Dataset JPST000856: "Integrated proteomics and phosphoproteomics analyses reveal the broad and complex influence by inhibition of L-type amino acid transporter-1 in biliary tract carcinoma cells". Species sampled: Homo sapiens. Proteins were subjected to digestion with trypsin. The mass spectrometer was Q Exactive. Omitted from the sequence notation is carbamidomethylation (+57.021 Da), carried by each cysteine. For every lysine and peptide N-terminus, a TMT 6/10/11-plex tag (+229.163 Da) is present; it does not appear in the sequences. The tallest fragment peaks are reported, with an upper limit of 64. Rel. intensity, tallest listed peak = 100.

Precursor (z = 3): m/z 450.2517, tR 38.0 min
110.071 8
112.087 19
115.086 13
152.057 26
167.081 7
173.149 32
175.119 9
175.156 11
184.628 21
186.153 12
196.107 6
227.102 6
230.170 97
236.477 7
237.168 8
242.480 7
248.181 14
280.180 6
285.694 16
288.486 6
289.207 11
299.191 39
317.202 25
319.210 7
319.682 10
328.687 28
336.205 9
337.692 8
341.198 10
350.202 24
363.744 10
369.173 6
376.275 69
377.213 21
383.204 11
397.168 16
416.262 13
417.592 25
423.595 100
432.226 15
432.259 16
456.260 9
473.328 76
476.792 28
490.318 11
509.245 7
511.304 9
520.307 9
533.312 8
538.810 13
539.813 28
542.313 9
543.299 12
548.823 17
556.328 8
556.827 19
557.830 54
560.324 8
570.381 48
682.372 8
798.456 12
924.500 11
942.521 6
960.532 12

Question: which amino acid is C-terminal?
Residue: lysine (K).

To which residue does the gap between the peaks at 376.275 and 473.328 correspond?
The match is proline (P): gap 97.053, residue mass 97.053.

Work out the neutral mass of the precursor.
Using (m/z − 1.00728) × 3, the mass is 1347.733 Da.

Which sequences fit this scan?
S[Phospho]PERPPK
Match probability: 99%

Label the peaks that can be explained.
376.275 y1+ +K
473.328 y2+ +P
237.168 y2++
570.381 y3+ +P
285.694 y3++
363.744 y4++ +R
476.792 y6++ +PE
397.168 b1+ +S[Phospho]
341.198 b4-H3PO4++
369.173 a1+
417.592 precursor-H3PO4+++
383.204 internal PER
112.087 imm(R-NH3)
230.170 cleaved tag

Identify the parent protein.
Coiled-coil domain-containing protein 86 (CCDC86, Q9H6F5), residues 58 to 64.

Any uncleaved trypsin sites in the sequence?
None were missed.

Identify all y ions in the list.
y1, y2, y3, y4 and y6.

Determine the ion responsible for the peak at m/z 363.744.
Ion y4++ is the peak at m/z 363.744: the last 4 residues (RPPK), charge 2+.